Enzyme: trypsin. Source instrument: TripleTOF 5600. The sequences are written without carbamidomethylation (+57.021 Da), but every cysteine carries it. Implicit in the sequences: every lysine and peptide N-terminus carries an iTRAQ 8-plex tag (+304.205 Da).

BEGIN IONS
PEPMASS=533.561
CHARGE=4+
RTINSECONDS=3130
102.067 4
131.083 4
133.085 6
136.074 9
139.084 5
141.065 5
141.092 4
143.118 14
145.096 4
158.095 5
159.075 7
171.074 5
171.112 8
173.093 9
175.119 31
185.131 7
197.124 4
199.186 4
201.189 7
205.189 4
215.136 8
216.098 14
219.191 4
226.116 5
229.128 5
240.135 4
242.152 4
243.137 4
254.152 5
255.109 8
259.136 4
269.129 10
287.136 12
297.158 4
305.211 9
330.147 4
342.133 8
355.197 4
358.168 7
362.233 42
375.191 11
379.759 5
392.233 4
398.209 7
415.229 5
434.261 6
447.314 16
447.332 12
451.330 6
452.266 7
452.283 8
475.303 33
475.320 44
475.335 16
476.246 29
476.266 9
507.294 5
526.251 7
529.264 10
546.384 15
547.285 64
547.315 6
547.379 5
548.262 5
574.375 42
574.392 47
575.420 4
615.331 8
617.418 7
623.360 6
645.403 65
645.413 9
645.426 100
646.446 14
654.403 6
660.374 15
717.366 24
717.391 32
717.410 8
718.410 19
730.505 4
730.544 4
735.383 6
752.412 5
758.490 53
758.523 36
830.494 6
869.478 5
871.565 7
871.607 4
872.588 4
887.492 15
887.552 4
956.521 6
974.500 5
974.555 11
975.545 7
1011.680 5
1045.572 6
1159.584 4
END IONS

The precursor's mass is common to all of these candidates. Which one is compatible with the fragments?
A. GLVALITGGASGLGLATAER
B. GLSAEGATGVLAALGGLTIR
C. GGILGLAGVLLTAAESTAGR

Option A, GLVALITGGASGLGLATAER. Series b and y, matched ions: 15 for A, 3 for B and 3 for C.

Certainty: 99%
Annotated peaks: 131.083 internal-TG-CO | 141.065 internal-TG-H2O | 143.118 internal-VA-CO | 158.095 y1-NH3 | 159.075 internal-TG | 171.112 internal-VA | 173.093 internal-AT | 175.119 y1 | 185.131 internal-AL | 216.098 internal-TGG | 242.152 internal-GLA | 287.136 y2-NH3 | 358.168 y3-NH3 | 362.233 b1 | 375.191 y3 | 447.332 a2 | 475.320 b2 | 476.246 y4 | 529.264 y5-H2O | 546.384 a3 | 547.285 y5 | 574.392 b3 | 645.426 b4 | 660.374 y6 | 717.391 y7 | 758.523 b5 | 869.478 y9-H2O | 871.607 b6 | 887.492 y9 | 956.521 y10-H2O | 1045.572 y11 | 1159.584 y13